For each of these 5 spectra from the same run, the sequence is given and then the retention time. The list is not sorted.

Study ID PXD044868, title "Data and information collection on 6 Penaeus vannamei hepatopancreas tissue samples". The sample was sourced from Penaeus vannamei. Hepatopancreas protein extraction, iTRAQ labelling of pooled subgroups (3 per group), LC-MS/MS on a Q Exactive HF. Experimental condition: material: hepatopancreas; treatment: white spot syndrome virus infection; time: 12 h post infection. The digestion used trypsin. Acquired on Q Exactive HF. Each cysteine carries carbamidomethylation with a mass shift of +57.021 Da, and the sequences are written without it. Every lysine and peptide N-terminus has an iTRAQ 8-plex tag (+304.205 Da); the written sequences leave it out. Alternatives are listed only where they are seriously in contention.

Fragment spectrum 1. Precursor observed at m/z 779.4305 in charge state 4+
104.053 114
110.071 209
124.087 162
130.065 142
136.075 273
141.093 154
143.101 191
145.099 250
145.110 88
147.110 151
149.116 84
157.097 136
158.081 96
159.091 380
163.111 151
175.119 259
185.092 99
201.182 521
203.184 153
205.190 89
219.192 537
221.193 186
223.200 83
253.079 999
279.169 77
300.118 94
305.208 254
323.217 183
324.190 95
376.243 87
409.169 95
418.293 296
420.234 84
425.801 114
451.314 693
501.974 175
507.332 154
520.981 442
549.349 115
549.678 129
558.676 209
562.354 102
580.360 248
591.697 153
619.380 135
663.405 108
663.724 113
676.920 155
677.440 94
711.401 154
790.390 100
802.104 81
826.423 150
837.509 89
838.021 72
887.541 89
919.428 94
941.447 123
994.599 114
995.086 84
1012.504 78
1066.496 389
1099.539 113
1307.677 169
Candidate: LKYPIEHGIITNWDDMEK
Estimated confidence: 99%
Next best: nothing close
Fragment ions:
104.053: Imm-M
110.071: Imm-H
136.075: Imm-Y
159.091: Imm-W
418.293: b1
425.801: b2(2+)
451.314: y1
507.332: b3(2+)
562.354: y2-H2O
580.360: y2
591.697: b10(3+)
663.405: b12(3+)
676.920: b6(2+)
711.401: y3
802.104: b15(3+)
826.423: y4
941.447: y5
994.599: b12(2+)
Elution time: 45.9 minutes

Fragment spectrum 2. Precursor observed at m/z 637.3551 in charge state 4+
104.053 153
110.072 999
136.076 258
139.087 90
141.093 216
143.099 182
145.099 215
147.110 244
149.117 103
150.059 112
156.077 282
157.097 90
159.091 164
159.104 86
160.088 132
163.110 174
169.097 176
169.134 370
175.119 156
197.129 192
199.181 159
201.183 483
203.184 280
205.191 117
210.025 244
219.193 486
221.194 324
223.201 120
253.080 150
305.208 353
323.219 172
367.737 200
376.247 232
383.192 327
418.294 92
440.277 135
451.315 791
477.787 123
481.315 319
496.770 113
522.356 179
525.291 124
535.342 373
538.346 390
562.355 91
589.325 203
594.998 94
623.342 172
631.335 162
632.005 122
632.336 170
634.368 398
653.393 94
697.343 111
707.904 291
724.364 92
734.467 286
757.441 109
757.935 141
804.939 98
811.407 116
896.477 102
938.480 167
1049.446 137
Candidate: APIRPDVVN[+0.9840]FVHDQMAK
Estimated confidence: 95%
Next best: nothing close
Fragment ions:
104.053: Imm-M
110.072: Imm-H
376.247: b1
451.315: y1
477.787: b6(2+)
522.356: y2
589.325: b13(3+)
631.335: y8-H2O(2+)
632.005: b14(3+)
632.336: b14(3+) isotope
634.368: b9(2+)
653.393: y3
707.904: b10(2+)
757.441: b11(2+)
896.477: y5
Elution time: 44.9 minutes

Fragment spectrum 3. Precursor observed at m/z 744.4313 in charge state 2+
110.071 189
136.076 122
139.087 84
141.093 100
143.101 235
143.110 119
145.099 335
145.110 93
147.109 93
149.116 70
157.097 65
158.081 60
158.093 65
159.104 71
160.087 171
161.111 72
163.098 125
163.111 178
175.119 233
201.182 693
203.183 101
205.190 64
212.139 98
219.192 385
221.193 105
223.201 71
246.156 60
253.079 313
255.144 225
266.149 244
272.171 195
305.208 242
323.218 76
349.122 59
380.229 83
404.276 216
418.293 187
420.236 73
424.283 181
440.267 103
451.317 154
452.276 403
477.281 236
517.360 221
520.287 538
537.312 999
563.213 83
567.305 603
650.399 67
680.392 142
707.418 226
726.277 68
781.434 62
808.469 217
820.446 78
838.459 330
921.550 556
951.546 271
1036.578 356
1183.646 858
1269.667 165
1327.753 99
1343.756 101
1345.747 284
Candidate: FDLTGIPPAPR
Estimated confidence: 90%
Next best: nothing close
Fragment ions:
158.093: y1-NH3
175.119: y1
255.144: y2-NH3
266.149: internal PPA
272.171: y2
424.283: a1
440.267: y4
452.276: b1
520.287: y5-NH3
537.312: y5
567.305: b2
650.399: y6
680.392: b3
707.418: y7
781.434: b4
808.469: y8
820.446: b5-H2O
838.459: b5
921.550: y9
951.546: b6
1036.578: y10
Elution time: 47.1 minutes

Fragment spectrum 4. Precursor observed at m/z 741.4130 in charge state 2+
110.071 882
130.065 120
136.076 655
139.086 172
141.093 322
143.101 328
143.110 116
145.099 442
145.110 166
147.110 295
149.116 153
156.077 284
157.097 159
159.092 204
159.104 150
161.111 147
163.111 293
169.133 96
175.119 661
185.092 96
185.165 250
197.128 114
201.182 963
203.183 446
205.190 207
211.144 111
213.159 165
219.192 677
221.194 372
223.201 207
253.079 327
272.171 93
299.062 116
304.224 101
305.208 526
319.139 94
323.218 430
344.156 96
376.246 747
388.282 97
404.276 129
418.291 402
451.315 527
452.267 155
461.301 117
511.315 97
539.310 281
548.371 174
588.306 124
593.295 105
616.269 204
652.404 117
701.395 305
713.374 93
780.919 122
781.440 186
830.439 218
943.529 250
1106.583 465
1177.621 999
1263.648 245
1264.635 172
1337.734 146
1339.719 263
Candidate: AYLELGGLGER
Estimated confidence: 99%
Next best: nothing close
Fragment ions:
136.076: Imm-Y
175.119: y1
344.156: y3-NH3
376.246: b1
511.315: a2
539.310: b2
588.306: y6
652.404: b3
701.395: y7
781.440: b4
830.439: y8
943.529: y9
1106.583: y10
Elution time: 44.3 minutes

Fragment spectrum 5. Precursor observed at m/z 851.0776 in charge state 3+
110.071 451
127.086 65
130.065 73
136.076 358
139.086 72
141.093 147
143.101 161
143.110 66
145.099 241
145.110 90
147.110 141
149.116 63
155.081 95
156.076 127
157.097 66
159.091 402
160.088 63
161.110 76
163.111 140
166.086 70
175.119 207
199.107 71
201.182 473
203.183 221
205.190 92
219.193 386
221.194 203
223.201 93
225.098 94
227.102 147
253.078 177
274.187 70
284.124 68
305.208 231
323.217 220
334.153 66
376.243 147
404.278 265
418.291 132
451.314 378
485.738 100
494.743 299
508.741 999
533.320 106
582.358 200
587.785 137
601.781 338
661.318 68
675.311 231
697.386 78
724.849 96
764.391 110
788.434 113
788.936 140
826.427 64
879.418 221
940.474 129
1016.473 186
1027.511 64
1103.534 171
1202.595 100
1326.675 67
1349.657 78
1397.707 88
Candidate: VECAN[+0.9840]HWFVYNEDMK
Estimated confidence: 99%
Next best: nothing close
Fragment ions:
110.071: Imm-H
136.076: Imm-Y
159.091: Imm-W
334.153: internal WF
404.278: b1
451.314: y1
508.741: b6(2+)
533.320: b2
582.358: y2
601.781: b7(2+)
675.311: b8(2+)
697.386: y3
724.849: b9(2+)
764.391: b4
826.427: y4
879.418: b5
940.474: y5
1016.473: b6
1103.534: y6
1202.595: y7
1349.657: y8
Elution time: 42.9 minutes